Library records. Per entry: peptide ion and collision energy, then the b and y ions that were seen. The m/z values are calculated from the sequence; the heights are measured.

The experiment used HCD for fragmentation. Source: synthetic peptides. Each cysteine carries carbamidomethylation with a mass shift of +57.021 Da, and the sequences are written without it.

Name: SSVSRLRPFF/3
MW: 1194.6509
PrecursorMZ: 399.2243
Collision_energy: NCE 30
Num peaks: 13
166.09 18 y1
175.07 8 b2
274.14 1 b3
313.15 2 y2
393.73 1 b7^2
410.21 4 y3
418.25 1 y6^2
461.77 27 y7^2
511.30 80 y8^2
515.79 2 b9^2
554.82 100 y9^2
566.31 2 y4
679.39 5 y5

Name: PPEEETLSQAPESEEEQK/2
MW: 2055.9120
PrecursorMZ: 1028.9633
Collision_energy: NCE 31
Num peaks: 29
147.11 11 y1
195.11 5 b2
275.17 23 y2
324.16 20 b3
404.21 14 y3
453.20 21 b4
533.26 19 y4
582.24 31 b5
662.30 8 y5
683.29 24 b6
749.33 26 y6
796.37 27 b7
878.37 5 y7
883.40 14 b8
975.43 100 y8
980.44 21 y17^2
1011.46 32 b9
1046.46 46 y9
1082.50 69 b10
1174.52 11 y10
1261.55 36 y11
1308.60 11 b12
1374.64 12 y12
1395.63 4 b13
1475.69 12 y13
1524.67 6 b14
1604.73 5 y14
1653.71 6 b15
1782.76 7 b16

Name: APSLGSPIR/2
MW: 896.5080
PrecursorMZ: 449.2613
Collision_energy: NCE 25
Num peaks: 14
169.10 32 b2
175.12 8 y1
256.13 15 b3
321.70 2 y6^2
365.22 4 y7^2
369.21 12 b4
385.26 9 y3
413.74 100 y8^2
426.23 4 b5
472.29 19 y4
529.31 63 y5
642.39 25 y6
729.43 64 y7
826.48 3 y8

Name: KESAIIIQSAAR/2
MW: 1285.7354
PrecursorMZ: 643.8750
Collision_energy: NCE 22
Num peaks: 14
258.14 16 b2
345.18 6 b3
404.23 13 y4
416.21 16 b4
529.30 50 b5
532.28 33 y5
642.38 29 b6
645.37 57 y6
755.47 16 b7
758.45 87 y7
871.54 31 y8
942.57 19 y9
1029.61 100 y10
1158.65 77 y11

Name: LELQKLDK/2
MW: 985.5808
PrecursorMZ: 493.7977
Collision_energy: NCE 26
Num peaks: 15
147.11 12 y1
243.13 65 b2
262.14 9 y2
356.22 5 b3
372.73 25 y6^2
375.22 8 y3
437.26 23 y7^2
484.28 3 b4
503.32 13 y4
612.37 3 b5
631.38 20 y5
725.46 5 b6
744.46 100 y6
840.48 13 b7
873.50 27 y7

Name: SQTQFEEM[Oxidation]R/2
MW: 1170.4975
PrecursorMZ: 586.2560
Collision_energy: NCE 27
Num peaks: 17
175.12 8 y1
216.10 94 b2
317.15 20 b3
322.15 8 y2
364.16 1 y5^2
428.19 6 y6^2
445.20 4 b4
451.20 17 y3
478.71 15 y7^2
542.74 2 y8^2
580.24 36 y4
592.27 5 b5
721.32 1 b6
727.31 69 y5
850.36 1 b7
855.37 41 y6
956.41 100 y7

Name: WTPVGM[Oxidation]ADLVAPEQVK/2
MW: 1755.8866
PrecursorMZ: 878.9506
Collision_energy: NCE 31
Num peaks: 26
147.11 7 y1
246.18 7 y2
288.13 13 b2
374.24 6 y3
385.19 1 b3
484.26 2 b4
503.28 3 y4
600.34 76 y5
637.33 2 y12^2
671.37 56 y6
686.86 2 y13^2
688.31 2 b6
735.39 100 y14^2
770.44 23 y7
785.91 8 y15^2
874.38 1 b8
883.52 17 y8
987.46 1 b9
998.55 17 y9
1069.59 18 y10
1086.53 1 b10
1157.57 1 b11
1216.62 5 y11
1273.65 30 y12
1372.71 5 y13
1469.77 12 y14

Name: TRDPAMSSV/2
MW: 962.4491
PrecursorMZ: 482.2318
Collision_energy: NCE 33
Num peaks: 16
118.09 35 y1
205.12 63 y2
235.62 2 b4^2
258.16 6 b2
271.14 2 b5^2
292.15 8 y3
336.66 2 b6^2
373.18 31 b3
380.18 3 b7^2
423.19 1 y4
423.69 1 b8^2
470.24 9 b4
541.27 100 b5
672.31 78 b6
759.35 40 b7
846.38 21 b8

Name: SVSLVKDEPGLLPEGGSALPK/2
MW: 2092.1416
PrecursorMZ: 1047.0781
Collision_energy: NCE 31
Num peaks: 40
147.11 10 y1
187.11 17 b2
244.17 100 y2
274.14 32 b3
357.25 12 y3
387.22 35 b4
428.29 5 y4
486.29 17 b5
515.32 4 y5
563.31 1 b11^2
572.34 4 y6
614.39 3 b6
618.35 1 y13^2
619.85 1 b12^2
629.36 15 y7
729.41 29 b7
758.40 3 y8
789.92 1 b16^2
804.44 16 y16^2
853.97 6 y17^2
855.46 80 y9
858.46 43 b8
910.51 2 y18^2
925.50 1 b19^2
954.03 6 y19^2
955.51 2 b9
968.54 18 y10
1012.53 3 b10
1081.63 3 y11
1125.61 10 b11
1138.65 6 y12
1235.70 65 y13
1238.70 32 b12
1364.74 19 y14
1464.79 3 b14
1479.77 21 y15
1607.86 19 y16
1706.93 4 y17
1736.91 3 b18
1849.99 6 b19

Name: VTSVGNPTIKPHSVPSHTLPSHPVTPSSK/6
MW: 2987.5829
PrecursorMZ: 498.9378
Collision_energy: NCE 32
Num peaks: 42
147.11 17 y1
161.09 24 y3^2
201.12 47 b2
234.14 15 y2
288.16 3 b3
321.18 7 y3
358.20 81 y7^2
418.23 60 y4
426.73 15 y8^2
463.25 10 y13^3
470.25 5 y9^2
492.26 4 y14^3
499.29 72 b10^2
518.77 46 y10^2
519.28 89 y5
524.61 33 y15^3
557.63 7 y16^3
558.29 7 b6
575.32 14 y11^2
580.31 5 b17^3
618.35 21 y6
625.84 9 y12^2
632.33 16 y18^3
655.34 6 b7
664.68 20 y19^3
694.37 10 y13^2
707.38 5 y20^3
715.40 100 y7
737.89 7 y14^2
745.07 4 y21^3
778.76 4 y22^3
786.41 38 y15^2
811.11 10 y23^3
835.95 8 y16^2
852.46 8 y8
879.46 9 y17^2
939.49 8 y9
947.99 4 y18^2
996.52 14 y19^2
1036.54 42 y10
1149.63 6 y11
1250.67 6 y12

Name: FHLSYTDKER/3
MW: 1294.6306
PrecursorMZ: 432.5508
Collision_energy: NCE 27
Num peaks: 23
175.12 12 y1
216.63 12 y3^2
274.15 9 y4^2
285.13 82 b2
304.16 17 y2
324.67 15 y5^2
375.18 2 b6^2
398.22 15 b3
406.20 24 y6^2
432.26 40 y3
449.72 51 y7^2
485.25 9 b4
496.75 1 b8^2
506.26 100 y8^2
547.28 36 y4
561.27 1 b9^2
574.79 28 y9^2
648.33 28 y5
749.36 1 b6
811.39 12 y6
864.39 2 b7
898.43 16 y7
1011.51 2 y8